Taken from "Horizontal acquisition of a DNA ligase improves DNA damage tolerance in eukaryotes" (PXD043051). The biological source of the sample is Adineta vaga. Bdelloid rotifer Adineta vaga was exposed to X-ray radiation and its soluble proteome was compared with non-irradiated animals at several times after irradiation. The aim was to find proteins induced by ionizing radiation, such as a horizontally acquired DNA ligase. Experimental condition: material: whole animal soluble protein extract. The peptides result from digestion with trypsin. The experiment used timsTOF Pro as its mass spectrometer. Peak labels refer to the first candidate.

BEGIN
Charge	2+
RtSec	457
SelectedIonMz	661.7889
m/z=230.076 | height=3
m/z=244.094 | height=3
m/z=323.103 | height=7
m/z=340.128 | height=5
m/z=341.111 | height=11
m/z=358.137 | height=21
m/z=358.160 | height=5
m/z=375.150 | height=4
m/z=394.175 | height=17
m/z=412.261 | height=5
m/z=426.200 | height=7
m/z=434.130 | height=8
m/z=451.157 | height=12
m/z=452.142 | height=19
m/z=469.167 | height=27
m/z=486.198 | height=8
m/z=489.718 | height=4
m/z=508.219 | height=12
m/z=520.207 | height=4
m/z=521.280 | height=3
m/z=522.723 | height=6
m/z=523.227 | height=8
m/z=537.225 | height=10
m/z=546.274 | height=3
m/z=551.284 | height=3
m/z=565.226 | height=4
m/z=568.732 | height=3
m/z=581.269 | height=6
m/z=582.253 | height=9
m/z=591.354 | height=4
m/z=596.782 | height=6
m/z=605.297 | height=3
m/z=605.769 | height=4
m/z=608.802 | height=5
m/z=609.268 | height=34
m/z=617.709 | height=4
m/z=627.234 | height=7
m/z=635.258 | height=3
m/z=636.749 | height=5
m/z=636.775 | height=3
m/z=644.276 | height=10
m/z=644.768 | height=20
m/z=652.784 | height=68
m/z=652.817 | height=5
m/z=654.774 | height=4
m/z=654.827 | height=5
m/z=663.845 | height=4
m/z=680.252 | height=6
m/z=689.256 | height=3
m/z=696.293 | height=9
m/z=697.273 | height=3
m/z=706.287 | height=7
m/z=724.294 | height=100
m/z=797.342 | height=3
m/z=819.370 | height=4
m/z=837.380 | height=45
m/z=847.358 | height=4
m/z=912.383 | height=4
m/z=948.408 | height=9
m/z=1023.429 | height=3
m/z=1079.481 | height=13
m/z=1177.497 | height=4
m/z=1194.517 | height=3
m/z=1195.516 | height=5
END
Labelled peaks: 394.175 y3 +SC[Carbamidomethyl]K, 508.219 y4 +N, 609.268 y5 +T, 724.294 y6 +D, 837.380 y7 +L, 1079.481 y9 +NQ, 1194.517 y10 +D, 244.094 b2 +QD, 358.137 b3 +N, 486.198 b4 +Q, 706.287 y6-18, 819.370 y7-18, 948.408 y8-17, 340.128 b3-18, 341.111 b3-17, 469.167 b4-17, 581.269 b5-18, 582.253 b5-17, 696.293 b6-18, 797.342 b7-18, 652.784 prec-18^2, 230.076 internal DN
Peptide: QDNQLDTNSC[Carbamidomethyl]K
Confidence in the match: 0.99
Calculated monoisotopic mass: 1321.5568 Da
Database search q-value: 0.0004